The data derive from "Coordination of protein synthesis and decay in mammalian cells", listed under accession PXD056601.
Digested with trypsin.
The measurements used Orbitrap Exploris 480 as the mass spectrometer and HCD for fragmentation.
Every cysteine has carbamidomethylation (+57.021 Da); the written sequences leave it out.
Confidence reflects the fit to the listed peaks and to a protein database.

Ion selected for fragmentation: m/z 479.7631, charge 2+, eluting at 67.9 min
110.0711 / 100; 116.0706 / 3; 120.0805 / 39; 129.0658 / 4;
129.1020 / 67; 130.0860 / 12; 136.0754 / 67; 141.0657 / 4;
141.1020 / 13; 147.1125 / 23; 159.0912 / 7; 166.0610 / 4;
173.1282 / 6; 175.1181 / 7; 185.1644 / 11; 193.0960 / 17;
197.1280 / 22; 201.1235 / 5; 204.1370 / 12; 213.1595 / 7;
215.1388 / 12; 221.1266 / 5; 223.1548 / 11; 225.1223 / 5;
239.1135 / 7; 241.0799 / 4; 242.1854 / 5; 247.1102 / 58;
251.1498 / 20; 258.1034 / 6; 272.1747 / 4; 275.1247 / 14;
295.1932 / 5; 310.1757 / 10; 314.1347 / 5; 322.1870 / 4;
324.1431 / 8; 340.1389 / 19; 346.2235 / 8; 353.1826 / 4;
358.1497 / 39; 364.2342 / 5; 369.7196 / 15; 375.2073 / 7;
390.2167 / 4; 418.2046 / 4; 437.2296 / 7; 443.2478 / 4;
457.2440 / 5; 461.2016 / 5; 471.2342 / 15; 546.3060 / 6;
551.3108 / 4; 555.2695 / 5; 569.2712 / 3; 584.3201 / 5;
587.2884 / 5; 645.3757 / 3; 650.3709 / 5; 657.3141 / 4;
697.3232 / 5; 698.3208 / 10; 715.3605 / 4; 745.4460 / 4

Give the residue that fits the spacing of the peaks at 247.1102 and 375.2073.
The match is lysine (K): gap 128.0971, residue mass 128.0950.

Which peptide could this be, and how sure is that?
GYHLLKPM (confidence 95%)

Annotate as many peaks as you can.
| m/z | ion |
|---|---|
| 110.0711 | imm. H |
| 136.0754 | imm. Y |
| 193.0960 | a2 |
| 223.1548 | int HL-CO |
| 242.1854 | int LK |
| 247.1102 | y2 |
| 251.1498 | int HL |
| 340.1389 | b3-H2O |
| 358.1497 | b3 |
| 364.2342 | int HLL |
| 369.7196 | y6^2 |
| 375.2073 | y3 |
| 471.2342 | b4 |
| 584.3201 | b5 |

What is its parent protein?
Synaptic vesicle membrane protein VAT-1 homolog (Vat1, Q62465), residues 285 to 292.

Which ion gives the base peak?
Identity of m/z 110.0711: imm. H - the immonium ion of histidine.

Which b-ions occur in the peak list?
b3, b4 and b5.